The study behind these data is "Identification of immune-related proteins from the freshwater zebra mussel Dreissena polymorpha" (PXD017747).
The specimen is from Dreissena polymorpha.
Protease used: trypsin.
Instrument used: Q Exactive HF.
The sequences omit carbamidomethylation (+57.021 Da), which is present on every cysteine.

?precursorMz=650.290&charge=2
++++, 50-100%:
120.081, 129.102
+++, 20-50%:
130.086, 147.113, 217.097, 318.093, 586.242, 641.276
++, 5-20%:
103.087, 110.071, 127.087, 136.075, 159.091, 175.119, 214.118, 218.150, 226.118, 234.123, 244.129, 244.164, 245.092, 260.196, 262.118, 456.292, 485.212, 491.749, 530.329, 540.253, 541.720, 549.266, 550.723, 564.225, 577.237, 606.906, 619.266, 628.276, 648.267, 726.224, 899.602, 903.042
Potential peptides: {"SDDVTVDAGLAAK with a calcium ion in place of two protons (+37.947 Da); the site is not settled": "40%"}
Measured neutral mass: 1298.565 Da
Peak assignments:
- 147.113: y1
- 218.150: y2
- 530.329: y6
- 491.749: y10^2
- 549.266: y11^2
- 318.093: b3
- 129.102: y1-H2O
- 130.086: y1-NH3
- 540.253: y11-H2O^2